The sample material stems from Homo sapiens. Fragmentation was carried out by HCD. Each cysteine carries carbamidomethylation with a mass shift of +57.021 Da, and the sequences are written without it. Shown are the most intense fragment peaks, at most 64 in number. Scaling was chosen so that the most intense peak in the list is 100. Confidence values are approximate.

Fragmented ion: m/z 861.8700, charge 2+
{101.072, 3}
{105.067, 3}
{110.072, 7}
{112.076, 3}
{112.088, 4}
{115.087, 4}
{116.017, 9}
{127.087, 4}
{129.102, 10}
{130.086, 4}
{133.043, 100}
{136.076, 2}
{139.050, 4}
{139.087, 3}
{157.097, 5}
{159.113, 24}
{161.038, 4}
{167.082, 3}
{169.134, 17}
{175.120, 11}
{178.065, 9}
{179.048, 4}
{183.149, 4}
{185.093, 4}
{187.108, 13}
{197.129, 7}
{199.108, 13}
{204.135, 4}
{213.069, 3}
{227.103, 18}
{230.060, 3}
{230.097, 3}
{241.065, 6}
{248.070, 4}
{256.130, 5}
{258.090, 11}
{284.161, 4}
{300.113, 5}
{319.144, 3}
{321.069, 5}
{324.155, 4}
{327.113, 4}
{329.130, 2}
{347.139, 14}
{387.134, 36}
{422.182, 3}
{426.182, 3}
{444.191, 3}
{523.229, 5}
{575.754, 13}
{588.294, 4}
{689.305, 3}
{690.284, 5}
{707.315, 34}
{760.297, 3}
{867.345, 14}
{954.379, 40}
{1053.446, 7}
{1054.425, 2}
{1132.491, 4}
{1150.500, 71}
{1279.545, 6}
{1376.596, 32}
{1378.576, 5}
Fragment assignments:
y1 175.120
y3 422.182
y4 523.229
y6 707.315
y7 867.345
y8 954.379
y9 1053.446
y10 1150.500
y10++ 575.754
y11 1279.545
y12 1376.596
b2 187.108
b3 347.139
b4 444.191
y6-H2O 689.305
y6-NH3 690.284
y10-H2O 1132.491
y13-NH3++ 760.297
b3-H2O 329.130
b4-H2O 426.182
a2 159.113
a3 319.144
int(PS-CO) 157.097
int(PS-H2O) 167.082
int(PV-CO) 169.134
int(PS) 185.093
int(PV) 197.129
int(PE-CO) 199.108
int(PE) 227.103
int(SC-H2O) 230.060
int(CP-CO) 230.097
int(SC) 248.070
int(CP) 258.090
int(PVS) 284.161
int(PEP) 324.155
int(CPE) 387.134
imm. R-NH3 112.088
imm. C(cam) 133.043
Best candidate: SVCPEPVSCPSTSCR
Confidence in the match: secure
Error: +4.8 ppm | Backbone bonds with an ion: 11 of 14 | Measured neutral mass: 1721.725 Da